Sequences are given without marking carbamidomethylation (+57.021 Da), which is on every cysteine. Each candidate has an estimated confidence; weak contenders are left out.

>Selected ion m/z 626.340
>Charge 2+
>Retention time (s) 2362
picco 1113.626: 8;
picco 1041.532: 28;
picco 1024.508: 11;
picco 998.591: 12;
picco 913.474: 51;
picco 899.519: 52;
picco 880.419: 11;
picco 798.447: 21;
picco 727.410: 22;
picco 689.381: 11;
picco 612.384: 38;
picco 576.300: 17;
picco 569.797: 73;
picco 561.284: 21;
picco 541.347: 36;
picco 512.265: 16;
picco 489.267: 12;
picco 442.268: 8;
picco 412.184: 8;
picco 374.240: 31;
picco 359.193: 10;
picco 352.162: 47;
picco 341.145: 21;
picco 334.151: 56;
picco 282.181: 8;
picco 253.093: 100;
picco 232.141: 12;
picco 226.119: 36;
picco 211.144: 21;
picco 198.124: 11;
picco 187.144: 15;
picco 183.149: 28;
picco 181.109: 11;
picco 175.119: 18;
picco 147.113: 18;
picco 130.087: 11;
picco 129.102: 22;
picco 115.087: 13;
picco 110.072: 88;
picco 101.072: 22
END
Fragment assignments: {"y1 +R": 175.119, "y2 +G": 232.141, "y5 +PVI": 541.347, "y6 +A": 612.384, "y7 +D": 727.410, "y8 +A": 798.447, "y9 +D": 913.474, "y10 +Q": 1041.532, "y11²⁺ +P": 569.797, "b2 +LP": 211.144, "y10-NH3": 1024.508, "y10-H2O²⁺": 512.265, "y11-NH3²⁺": 561.284, "a2": 183.149, "int. PQD": 341.145, "int. PQDA": 412.184, "Q immonium": 101.072}
Candidates, best first:
#1 LPQDADAPVIGR (very high)
Modified residues: none
Molecular formula: C54H90N16O18
Monoisotopic mass: 1250.6619 Da
Share of listed intensity explained: 42%
Backbone bonds with an ion: 9 of 11
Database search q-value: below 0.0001
From protein: Efflux transporter, AcrB/AcrD/AcrF family, inner membrane component (MXAN_0667, Q1DEI8)
Precursor neutral mass: 1250.665 Da

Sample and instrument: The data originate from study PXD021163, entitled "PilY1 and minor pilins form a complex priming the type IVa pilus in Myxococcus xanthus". The sample under study is from Myxococcus xanthus DK 1622. Experimental condition: strain: DK1622 derivative. Enzyme used for proteolysis: trypsin. Acquisition was done on Q Exactive.